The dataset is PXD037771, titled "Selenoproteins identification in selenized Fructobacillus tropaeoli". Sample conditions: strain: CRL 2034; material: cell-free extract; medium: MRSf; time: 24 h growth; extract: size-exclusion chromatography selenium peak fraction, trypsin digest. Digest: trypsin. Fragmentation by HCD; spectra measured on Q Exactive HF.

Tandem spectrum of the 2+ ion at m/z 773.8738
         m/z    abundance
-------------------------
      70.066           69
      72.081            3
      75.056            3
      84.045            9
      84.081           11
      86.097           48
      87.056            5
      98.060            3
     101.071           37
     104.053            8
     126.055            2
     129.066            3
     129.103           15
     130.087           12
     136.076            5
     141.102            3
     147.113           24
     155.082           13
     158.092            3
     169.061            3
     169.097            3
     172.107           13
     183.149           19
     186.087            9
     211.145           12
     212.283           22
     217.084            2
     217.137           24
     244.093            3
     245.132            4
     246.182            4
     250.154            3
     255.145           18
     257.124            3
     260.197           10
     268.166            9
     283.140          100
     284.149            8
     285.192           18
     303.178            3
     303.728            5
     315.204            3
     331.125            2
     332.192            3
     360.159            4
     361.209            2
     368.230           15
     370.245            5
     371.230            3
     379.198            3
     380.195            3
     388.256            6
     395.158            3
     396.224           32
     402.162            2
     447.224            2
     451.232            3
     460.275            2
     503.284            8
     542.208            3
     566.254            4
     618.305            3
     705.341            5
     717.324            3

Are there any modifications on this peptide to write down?
No, none.

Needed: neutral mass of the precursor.
Applying (m/z − 1.00728) × 2 yields 1545.733 Da.

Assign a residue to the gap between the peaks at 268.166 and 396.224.
The observed gap, 128.058, agrees with the residue mass of glutamine (Q), 128.059.

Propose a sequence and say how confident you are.
* IPGQPADYSDDQLK (0.99)

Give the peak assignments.
  70.066 immonium P
  84.045 immonium Q-NH3
  84.081 immonium K-NH3
  86.097 immonium L/I
  101.071 immonium Q
  129.103 y(1)-H2O
  130.087 y(1)-NH3
  136.076 immonium Y
  147.113 y(1)
  183.149 a(2)
  211.145 b(2)
  250.154 b(3)-H2O
  260.197 y(2)
  268.166 b(3)
  283.140 int. PGQ
  368.230 a(4)
  370.245 y(3)-H2O
  371.230 y(3)-NH3
  379.198 b(4)-NH3
  380.195 int. PGQP
  388.256 y(3)
  396.224 b(4)
  451.232 int. PGQPA
  503.284 y(4)
  566.254 int. PGQPAD
  618.305 y(5)
  705.341 y(6)
  717.324 y(13)²⁺

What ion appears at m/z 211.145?
The signal at m/z 211.145 is annotated b(2): the first 2 residues (IP), charge 1+.

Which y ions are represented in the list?
y1, y2, y3, y4, y5, y6 and y13.

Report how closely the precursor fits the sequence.
The calculated value is m/z 773.8728, and the resulting error is +1.3 ppm.